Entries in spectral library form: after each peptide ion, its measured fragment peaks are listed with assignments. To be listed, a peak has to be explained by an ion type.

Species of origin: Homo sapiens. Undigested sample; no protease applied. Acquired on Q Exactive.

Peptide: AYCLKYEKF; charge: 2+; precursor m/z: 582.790
84.045 12 immonium E-H2O
84.081 60 immonium K-NH3
86.097 65 immonium L/I
101.107 2 immonium K
102.055 5 immonium E
120.081 30 immonium F
136.075 100 immonium Y
166.086 12 y1+
207.112 54 a2+
235.107 16 b2+
239.085 2 YC-CO internal
242.186 3 LK internal
267.079 2 YC internal
276.171 2 y2-H2O+
277.154 4 y2-NH3+
293.113 2 YE internal
294.181 7 y2+
338.116 10 b3+
421.207 4 KYE internal
423.222 3 y3+
508.258 8 YCLK internal
549.299 3 KYEK internal
586.286 5 y4+
714.378 4 y5+
742.366 2 b6+
827.467 2 y6+
930.469 8 y7+
Conf.: high, 99%

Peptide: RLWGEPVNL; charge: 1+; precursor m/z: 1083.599
84.045 15 immonium E-H2O
86.096 50 immonium L/I
87.056 4 immonium N
102.055 9 immonium E
112.087 13 immonium R-NH3
159.091 10 immonium W
228.133 5 y2-H2O+
242.196 4 a2+
246.144 14 y2+
270.192 8 b2+
311.170 11 PVN internal
373.149 4 WGE internal
425.238 4 y4-NH3+
442.268 22 y4+
496.265 8 b4-NH3+
513.293 8 b4+
614.339 34 a5+
625.306 35 b5-NH3+
642.332 72 b5+
821.422 4 b7-NH3+
935.473 4 b8-NH3+
952.499 10 b8+
1065.581 6 precursor-H2O+
1066.563 100 precursor-NH3+
Conf.: high, 99%

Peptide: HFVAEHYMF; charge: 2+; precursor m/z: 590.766
84.045 12 immonium E-H2O
110.072 100 immonium H
120.081 33 immonium F
136.075 53 immonium Y
166.086 8 y1+
257.139 12 a2+
273.134 3 HY-CO internal
285.134 12 b2+
297.126 3 y2+
301.129 4 HY internal
338.144 3 AEH internal
366.192 4 b3-H2O+
384.202 2 b3+
437.213 2 VAEH internal
455.242 3 b4+
556.287 4 a5+
584.282 21 b5+
693.349 10 a6+
721.340 45 b6+
856.411 4 a7+
884.407 2 b7+
Conf.: high, 99%

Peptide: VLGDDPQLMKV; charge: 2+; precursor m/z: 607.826
84.043 17 immonium Q-NH3
84.081 36 immonium K-NH3
86.097 97 immonium L/I
101.071 20 immonium Q
104.053 5 immonium M
185.164 100 a2+
213.159 24 b2+
246.180 17 y2+
339.201 17 PQL internal
341.144 4 DPQ internal
377.221 5 y3+
401.164 6 LGDD internal
454.231 4 DPQL internal
470.239 5 PQLM internal
490.306 6 y4+
598.336 3 PQLMK internal
715.414 33 y6+
830.435 4 y7+
1002.486 19 y9+
1115.571 4 y10+
Conf.: high, 99%